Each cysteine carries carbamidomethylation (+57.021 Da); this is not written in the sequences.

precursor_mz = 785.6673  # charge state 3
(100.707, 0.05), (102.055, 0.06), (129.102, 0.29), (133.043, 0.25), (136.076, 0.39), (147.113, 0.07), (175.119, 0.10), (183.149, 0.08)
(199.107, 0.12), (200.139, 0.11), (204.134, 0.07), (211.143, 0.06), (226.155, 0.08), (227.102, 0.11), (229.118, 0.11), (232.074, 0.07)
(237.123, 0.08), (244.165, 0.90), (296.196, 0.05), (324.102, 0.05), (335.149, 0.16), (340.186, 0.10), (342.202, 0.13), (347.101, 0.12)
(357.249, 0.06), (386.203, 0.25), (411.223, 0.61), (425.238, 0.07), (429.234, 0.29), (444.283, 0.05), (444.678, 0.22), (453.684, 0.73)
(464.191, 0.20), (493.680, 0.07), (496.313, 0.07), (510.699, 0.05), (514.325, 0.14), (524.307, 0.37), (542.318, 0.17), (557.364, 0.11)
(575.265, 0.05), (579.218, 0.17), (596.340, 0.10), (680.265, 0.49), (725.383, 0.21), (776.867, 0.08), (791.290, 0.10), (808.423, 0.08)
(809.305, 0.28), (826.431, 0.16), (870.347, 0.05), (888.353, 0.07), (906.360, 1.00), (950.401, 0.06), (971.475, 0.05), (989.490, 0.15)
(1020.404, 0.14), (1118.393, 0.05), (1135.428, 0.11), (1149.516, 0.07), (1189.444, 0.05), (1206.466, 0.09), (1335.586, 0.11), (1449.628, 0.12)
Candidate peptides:
* AKADPLETYCADNPETDECR (prob. 0.99)
Modified residues: only the fixed ones; Calculated mass: 2353.9791 Da; Precursor error: +0.4 ppm; Share of listed intensity explained: 63%; Backbone bonds with an ion: 16 of 19; Protein: CP12 domain-containing protein (AXG93_3217s1500, A0A176VXM0); Taxon: Marchantia polymorpha; Measured neutral mass: 2353.980 Da
Assigned peaks: 102.055 immonium E, 133.043 immonium C(cam), 136.076 immonium Y, 175.119 y1, 183.149 int(PL-CO), 199.107 int(PE-CO), 200.139 b2, 211.143 int(PL), 227.102 int(PE), 232.074 int(CA), 324.102 int(YC), 335.149 y2, 340.186 int(PLE), 347.101 int(CAD), 386.203 b4, 444.678 y7-H2O++, 453.684 y7++, 464.191 y3, 575.265 b10++, 579.218 y4, 596.340 b6, 680.265 y5, 725.383 b7, 791.290 y6-H2O, 808.423 b8-H2O, 809.305 y6, 826.431 b8, 888.353 y7-H2O, 906.360 y7, 971.475 b9-H2O, 989.490 b9, 1020.404 y8, 1118.393 y9-NH3, 1135.428 y9, 1149.516 b10, 1189.444 y10-NH3, 1206.466 y10, 1335.586 b12, 1449.628 b13

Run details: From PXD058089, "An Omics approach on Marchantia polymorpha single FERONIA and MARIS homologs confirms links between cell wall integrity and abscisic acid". Sample organism: Marchantia polymorpha. The sample: run type: fraction series; material: thallus with rhizoids; pooled conditions: Tak-1, Tak-2, Mpfer-1, Mpmri-1; extract: strong cation exchange fractionation; fraction: SCX fraction 5. Proteins were proteolysed with trypsin. The instrument in this experiment was Q Exactive Plus; ions were fragmented by HCD.